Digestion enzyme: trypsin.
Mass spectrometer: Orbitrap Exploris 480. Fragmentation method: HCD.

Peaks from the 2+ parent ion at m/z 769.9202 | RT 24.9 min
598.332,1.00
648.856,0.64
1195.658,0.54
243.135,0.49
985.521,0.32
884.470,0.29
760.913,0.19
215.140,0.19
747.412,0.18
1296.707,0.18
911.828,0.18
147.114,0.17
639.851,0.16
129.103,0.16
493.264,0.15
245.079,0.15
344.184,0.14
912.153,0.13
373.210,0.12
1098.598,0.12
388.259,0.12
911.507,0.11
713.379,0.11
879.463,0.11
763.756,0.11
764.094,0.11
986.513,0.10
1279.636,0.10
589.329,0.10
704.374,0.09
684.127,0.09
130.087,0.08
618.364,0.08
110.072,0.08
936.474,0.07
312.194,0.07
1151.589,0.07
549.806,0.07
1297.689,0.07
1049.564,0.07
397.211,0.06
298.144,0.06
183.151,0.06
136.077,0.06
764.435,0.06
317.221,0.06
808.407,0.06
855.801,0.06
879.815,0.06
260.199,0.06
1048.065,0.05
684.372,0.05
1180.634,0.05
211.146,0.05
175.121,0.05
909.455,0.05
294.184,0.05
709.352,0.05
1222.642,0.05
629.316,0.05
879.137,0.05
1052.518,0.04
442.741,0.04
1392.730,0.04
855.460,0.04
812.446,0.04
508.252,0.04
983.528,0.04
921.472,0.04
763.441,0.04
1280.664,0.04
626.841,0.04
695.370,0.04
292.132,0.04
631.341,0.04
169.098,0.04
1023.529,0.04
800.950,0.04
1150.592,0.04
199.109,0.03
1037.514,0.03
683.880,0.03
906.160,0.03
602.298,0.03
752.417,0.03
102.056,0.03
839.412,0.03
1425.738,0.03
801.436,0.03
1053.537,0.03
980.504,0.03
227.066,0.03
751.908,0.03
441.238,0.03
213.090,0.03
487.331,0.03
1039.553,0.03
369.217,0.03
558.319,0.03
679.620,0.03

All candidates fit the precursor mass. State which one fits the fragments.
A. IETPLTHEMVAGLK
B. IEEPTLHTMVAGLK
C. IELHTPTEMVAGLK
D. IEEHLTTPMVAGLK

Choice A (IETPLTHEMVAGLK). A count of matched b and y ions gives 27 for A, 16 for B, 17 for C and 16 for D.

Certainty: secure
Interpreted peaks: Imm-E at 102.056, Imm-H at 110.072, y1-18 at 129.103, y1-17 at 130.087, y1 at 147.114, int. PL-28 at 183.151, int. TP at 199.109, int. PL at 211.146, a2 at 215.140, b2 at 243.135, y2 at 260.199, int. TPL-18 at 294.184, int. TPL at 312.194, y3 at 317.221, b3 at 344.184, y4 at 388.259, b4 at 441.238, y8^2 at 442.741, y5 at 487.331, y9^2 at 493.264, y10^2 at 549.806, y11-18^2 at 589.329, y11^2 at 598.332, y6 at 618.364, y12-18^2 at 639.851, y12^2 at 648.856, y13-18^2 at 704.374, y13^2 at 713.379, y7 at 747.412, precursor-18^2 at 760.913, y8 at 884.470, b8 at 921.472, y9 at 985.521, b9 at 1052.518, y10 at 1098.598, b10 at 1151.589, y11 at 1195.658, b12 at 1279.636, y12 at 1296.707, b13 at 1392.730, y13 at 1425.738